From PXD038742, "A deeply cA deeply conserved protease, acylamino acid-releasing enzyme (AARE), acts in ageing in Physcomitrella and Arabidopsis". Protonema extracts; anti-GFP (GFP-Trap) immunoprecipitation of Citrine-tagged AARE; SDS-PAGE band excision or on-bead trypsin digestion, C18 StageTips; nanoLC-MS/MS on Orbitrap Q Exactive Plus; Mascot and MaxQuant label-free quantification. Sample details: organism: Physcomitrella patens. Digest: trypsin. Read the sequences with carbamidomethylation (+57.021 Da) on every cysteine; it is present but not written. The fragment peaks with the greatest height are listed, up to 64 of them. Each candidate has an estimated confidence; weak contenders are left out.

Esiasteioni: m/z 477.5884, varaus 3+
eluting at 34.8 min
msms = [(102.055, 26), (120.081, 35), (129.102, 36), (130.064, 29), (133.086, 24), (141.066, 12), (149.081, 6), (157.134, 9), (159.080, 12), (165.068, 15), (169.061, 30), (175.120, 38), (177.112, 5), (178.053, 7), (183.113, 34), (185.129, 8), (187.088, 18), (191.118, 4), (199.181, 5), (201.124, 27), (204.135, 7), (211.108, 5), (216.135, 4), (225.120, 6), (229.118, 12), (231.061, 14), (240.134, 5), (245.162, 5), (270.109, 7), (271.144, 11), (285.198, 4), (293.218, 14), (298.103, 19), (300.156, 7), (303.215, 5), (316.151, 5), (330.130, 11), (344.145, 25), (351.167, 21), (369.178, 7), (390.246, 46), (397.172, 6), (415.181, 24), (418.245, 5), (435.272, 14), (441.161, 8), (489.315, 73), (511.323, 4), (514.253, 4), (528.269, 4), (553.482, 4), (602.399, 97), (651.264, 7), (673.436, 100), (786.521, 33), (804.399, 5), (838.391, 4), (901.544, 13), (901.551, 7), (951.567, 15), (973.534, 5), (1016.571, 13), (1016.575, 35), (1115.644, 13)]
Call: EGEVDDLALVSKR, 99%
Chemical formula: C60H103N17O23 | Theoretical neutral mass: 1429.7413 Da | Precursor error: +1.5 ppm | Intensity explained: 62% | Bond coverage: 10 of 12 | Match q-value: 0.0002 | Protein: Uncharacterized protein (LOC112284065, A9STI4) | Protein positions: 6-18
Labelled peaks: [(102.055, "a1"), (157.134, "internal-LA-CO"), (169.061, "b2-H2O"), (175.120, "y1"), (185.129, "internal-LA"), (201.124, "internal-EV-CO"), (211.108, "internal-EV-H2O"), (216.135, "internal-SK"), (229.118, "internal-EV"), (231.061, "internal-DD"), (245.162, "y4²⁺"), (298.103, "b3-H2O"), (300.156, "internal-DLA"), (303.215, "y2"), (330.130, "internal-VDD"), (344.145, "internal-EVD"), (390.246, "y3"), (397.172, "b4-H2O"), (415.181, "b4"), (489.315, "y4"), (602.399, "y5"), (673.436, "y6"), (786.521, "y7"), (901.544, "y8"), (1016.575, "y9"), (1115.644, "y10")]